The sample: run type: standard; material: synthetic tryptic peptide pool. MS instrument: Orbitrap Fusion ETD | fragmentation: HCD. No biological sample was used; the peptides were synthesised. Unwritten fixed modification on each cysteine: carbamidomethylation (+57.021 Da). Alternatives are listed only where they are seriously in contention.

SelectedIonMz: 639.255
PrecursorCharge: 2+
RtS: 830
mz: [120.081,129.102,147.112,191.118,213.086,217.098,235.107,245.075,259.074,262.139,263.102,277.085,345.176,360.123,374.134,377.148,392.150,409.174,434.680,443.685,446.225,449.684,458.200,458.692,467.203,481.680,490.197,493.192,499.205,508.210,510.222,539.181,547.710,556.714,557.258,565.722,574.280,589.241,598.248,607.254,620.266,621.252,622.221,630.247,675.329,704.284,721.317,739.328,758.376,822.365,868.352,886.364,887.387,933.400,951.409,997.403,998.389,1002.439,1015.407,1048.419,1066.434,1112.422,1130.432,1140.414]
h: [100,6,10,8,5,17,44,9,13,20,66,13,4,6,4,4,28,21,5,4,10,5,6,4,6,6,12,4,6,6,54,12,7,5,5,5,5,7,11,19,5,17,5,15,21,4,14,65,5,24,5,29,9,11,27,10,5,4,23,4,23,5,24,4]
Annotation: 120.081: F immonium | 263.102: b(2)+ | 739.328: y(6)+ | 510.222: y(4)+ | 235.107: a(2)+ | 886.364: y(7)+ | 951.409: y(8)-CH4SO+ | 822.365: y(7)-CH4SO+ | 1130.432: y(9)+ | 1066.434: y(9)-CH4SO+ | 1015.407: y(8)+ | 675.329: y(6)-CH4SO+ | 409.174: y(3)+ | 262.139: y(2)+ | 607.254: prec-CH4SO++ | 621.252: y(5)-NH3+ | 630.247: prec-H2O++ | 721.317: y(6)-H2O+ | 277.085: internal EM[Oxidation] | 259.074: internal EM[Oxidation]-H2O | 539.181: b(4)+ | 446.225: y(4)-CH4SO+ | 997.403: y(8)-H2O+ | 147.112: y(1)+ | 245.075: internal DE | 508.210: y(8)++ | 499.205: y(8)-H2O++ | 129.102: y(1)-H2O+ | 622.221: b(5)-H2O+ | 556.714: y(9)-H2O++ | 574.280: y(5)-CH4SO+ | 434.680: y(7)-H2O++ | 620.266: y(5)-H2O+ | 565.722: y(9)++ | 998.389: y(8)-H2O+ iso1 | 1112.422: y(9)-H2O+ | 868.352: y(7)-H2O+ | 443.685: y(7)++ | 377.148: internal M[Oxidation]TQ | 374.134: b(3)-H2O+ | 493.192: y(4)-NH3+ | 345.176: y(3)-CH4SO+ | 704.284: b(6)-CH4SO+
Peptide: FDEM[Oxidation]TQTM[Oxidation]DK, 99%
Modifications: oxidation on M4 and oxidation on M8 | Elemental formula: C51H80N12O22S2 | Explained intensity: 82% | Backbone bonds with an ion: 8 of 9 | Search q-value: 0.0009 | Measured neutral mass: 1276.495 Da | Residues the ladder does not order: T5-Q6